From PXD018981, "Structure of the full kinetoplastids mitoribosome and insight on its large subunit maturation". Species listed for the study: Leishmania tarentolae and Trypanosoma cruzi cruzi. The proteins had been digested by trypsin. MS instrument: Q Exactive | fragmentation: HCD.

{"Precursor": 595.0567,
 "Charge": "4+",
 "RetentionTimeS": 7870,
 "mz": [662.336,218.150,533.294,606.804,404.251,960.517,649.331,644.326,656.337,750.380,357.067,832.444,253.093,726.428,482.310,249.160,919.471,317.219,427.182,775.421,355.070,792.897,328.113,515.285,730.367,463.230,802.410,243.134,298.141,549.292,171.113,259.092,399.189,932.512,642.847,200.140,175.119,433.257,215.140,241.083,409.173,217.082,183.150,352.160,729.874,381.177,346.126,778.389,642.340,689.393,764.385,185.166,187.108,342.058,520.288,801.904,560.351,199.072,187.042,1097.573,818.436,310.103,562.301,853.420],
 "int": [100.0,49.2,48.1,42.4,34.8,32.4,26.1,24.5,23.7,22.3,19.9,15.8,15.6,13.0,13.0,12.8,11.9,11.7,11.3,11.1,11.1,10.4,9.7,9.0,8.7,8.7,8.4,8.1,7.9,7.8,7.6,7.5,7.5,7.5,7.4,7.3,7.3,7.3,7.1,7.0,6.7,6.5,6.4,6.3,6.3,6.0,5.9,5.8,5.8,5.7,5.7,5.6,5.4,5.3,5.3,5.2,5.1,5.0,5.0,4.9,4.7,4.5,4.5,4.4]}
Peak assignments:
int. GL: 171.113
int. SV: 187.108
int. SE-H2O: 199.072
y2-H2O: 200.140
int. LE-CO: 215.140
int. SE: 217.082
y2: 218.150
int. EE-H2O: 241.083
int. LE: 243.134
int. HD: 253.093
int. EE: 259.092
y3: 317.219
int. EES-H2O: 328.113
int. EES: 346.126
int. HDV: 352.160
y4: 404.251
b3: 433.257
int. PLHD: 463.230
y5-H2O: 515.285
b4: 520.288
y5: 533.294
b9++: 549.292
int. PLHDV: 562.301
b10++: 606.804
y6-H2O: 644.326
b5: 649.331
b11++: 656.337
y6: 662.336
b12++: 729.874
b6: 750.380
b13-H2O++: 764.385
y7: 775.421
b14-H2O++: 792.897
b14++: 801.904
b14++ M+1: 802.410
y8: 832.444
y9: 919.471
b8: 960.517
b9: 1097.573
First choice: RLYSETPLHDVFSGLEESVAK (0.99)
Modifications: none
Calculated mass: 2376.1961 Da
Intensity explained: 76%
Cleavages seen: 16 of 20
Source protein: Uncharacterized protein (LtaPh_2209500, A0A640KGX4)
Location: 440-460
Organism: Leishmania tarentolae
Observed mass: 2376.198 Da